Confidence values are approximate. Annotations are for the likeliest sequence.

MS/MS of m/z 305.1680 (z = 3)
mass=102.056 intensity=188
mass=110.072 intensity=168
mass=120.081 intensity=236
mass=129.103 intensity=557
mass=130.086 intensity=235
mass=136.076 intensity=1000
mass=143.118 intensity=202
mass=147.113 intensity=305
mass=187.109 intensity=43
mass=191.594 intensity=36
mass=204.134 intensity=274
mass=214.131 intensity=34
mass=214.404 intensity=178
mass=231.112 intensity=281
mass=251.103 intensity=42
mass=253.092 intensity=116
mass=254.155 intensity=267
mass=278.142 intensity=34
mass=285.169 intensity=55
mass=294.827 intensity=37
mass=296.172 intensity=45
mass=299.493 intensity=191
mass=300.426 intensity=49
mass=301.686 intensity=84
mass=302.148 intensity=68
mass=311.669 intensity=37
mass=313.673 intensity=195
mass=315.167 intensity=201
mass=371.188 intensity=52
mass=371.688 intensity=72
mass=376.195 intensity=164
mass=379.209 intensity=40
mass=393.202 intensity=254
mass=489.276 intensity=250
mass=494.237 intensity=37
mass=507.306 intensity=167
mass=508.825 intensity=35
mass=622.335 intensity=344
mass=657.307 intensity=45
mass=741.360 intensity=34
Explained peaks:
imm Y: 136.076
y1-H2O: 129.103
y5: 622.335
y1: 147.113
y4(2+): 254.155
y6(2+): 393.202
imm F: 120.081
y1-NH3: 130.086
precursor-NH3(3+): 299.493
y4: 507.306
b5-NH3(2+): 302.148
y5(2+): 311.669
internal-GR: 214.131
Likeliest peptide: KYDGRFK, 95%
Mods: none | Chemical formula: C42H64N12O11 | Cleavages seen: 4 of 6 | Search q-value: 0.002 | Protein's organism: Mus musculus | Neutral mass: 912.482 Da | Order taken from the database: G4-F6

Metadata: The sample comes from Mus musculus. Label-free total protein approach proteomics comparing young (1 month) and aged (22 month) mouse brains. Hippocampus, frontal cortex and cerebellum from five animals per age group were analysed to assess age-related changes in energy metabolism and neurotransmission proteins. Recorded for this sample: strain: C57BL/10J; extract: SDS lysate, MED FASP LysC and trypsin digest. The proteins underwent trypsin digestion. Precursors were fragmented using HCD; instrument: Q Exactive HF.